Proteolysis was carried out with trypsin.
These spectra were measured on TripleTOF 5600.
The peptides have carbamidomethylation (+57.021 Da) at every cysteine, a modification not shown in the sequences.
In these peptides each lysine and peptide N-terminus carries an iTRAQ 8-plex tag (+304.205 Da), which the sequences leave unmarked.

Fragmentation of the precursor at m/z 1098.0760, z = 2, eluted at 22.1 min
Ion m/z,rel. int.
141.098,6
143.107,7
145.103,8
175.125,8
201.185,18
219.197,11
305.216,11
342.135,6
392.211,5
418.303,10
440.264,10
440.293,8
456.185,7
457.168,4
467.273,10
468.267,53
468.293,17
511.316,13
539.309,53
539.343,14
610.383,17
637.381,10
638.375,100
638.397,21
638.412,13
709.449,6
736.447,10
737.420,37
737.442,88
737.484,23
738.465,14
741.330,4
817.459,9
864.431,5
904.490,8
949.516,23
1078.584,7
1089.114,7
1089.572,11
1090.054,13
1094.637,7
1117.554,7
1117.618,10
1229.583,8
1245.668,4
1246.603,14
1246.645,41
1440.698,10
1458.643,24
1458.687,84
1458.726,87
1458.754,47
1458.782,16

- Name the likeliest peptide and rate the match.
  YAVVPDENVSGQTSGLVR (confidence 0.99)

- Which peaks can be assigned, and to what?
  175.13 [y1]; 817.46 [y8]; 904.49 [y9]; 1117.62 [y11]; 1246.65 [y12]; 1458.73 [y14]; 864.43 [y17++]; 468.27 [b1]; 539.31 [b2]; 638.38 [b3]; 737.44 [b4]; 949.52 [b6]; 1078.58 [b7]; 1229.58 [y12-NH3]; 1440.70 [y14-H2O]; 440.29 [a1]; 511.32 [a2]; 610.38 [a3]; 709.45 [a4]; 1089.11 [precursor-H2O++]; 1089.57 [precursor-NH3++]; 342.14 [int(PDE)]; 305.22 [tag ion]

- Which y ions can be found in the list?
  y1, y8, y9, y11, y12, y14 and y17.

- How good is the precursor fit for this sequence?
  Using the theoretical m/z of 1098.0841, one obtains an error of -7.4 ppm.

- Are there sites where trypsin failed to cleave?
  Zero.

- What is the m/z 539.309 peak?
  m/z 539.309 is assigned as b2, that is, the first 2 residues (YA), charge 1+.